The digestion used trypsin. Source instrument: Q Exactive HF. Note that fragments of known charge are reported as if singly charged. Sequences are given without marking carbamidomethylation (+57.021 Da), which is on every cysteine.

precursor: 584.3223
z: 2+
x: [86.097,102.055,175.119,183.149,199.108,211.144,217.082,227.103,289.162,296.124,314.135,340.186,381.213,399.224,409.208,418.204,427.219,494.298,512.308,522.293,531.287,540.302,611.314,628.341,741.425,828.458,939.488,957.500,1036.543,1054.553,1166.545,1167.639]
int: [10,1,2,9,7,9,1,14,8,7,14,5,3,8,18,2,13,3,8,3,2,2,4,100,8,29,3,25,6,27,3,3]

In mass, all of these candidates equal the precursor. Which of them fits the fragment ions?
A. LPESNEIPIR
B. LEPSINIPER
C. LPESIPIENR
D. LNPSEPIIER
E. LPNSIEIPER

Option: C; peptide: LPESIPIENR. Number of matched b and y ions: 8 for A, 8 for B, 13 for C, 2 for D and 4 for E.

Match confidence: 0.99
Marked peaks:
mz,ion
86.097,immonium L/I
102.055,immonium E
175.119,y1
183.149,a2
199.108,int PE-CO
211.144,b2
217.082,int ES
227.103,int PE
289.162,y2
296.124,int PES-H2O
314.135,int PES
340.186,b3
399.224,a4
409.208,b4-H2O
418.204,y3
427.219,b4
512.308,a5
522.293,b5-H2O
531.287,y4
540.302,b5
611.314,y5-NH3
628.341,y5
741.425,y6
828.458,y7
939.488,y8-H2O
957.500,y8
1036.543,y9-H2O
1054.553,y9
1167.639,prec